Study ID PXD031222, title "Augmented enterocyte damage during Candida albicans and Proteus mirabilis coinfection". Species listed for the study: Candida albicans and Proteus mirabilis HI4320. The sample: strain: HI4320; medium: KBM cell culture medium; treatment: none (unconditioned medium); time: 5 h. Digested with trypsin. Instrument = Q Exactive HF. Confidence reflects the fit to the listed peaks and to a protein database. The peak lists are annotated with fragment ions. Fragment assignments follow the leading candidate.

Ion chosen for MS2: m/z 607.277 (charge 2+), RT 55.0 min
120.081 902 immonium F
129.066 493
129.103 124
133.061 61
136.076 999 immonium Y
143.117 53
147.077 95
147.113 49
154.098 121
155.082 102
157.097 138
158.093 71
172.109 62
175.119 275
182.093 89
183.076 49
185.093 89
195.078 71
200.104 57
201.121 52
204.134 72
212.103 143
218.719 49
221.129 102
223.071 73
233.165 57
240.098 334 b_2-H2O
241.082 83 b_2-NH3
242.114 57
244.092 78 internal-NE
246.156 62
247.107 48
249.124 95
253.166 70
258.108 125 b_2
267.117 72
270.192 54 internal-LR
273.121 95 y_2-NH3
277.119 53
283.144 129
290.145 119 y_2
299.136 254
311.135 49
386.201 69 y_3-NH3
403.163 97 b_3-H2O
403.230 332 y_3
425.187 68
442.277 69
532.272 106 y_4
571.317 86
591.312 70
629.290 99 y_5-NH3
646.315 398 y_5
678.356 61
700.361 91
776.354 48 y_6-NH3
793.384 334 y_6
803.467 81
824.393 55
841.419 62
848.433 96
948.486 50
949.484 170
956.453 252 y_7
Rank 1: EQYFNELRD (confidence 0.99)
Formula: C53H76N14O19
Theoretical neutral mass: 1212.5411 Da
Species: Proteus mirabilis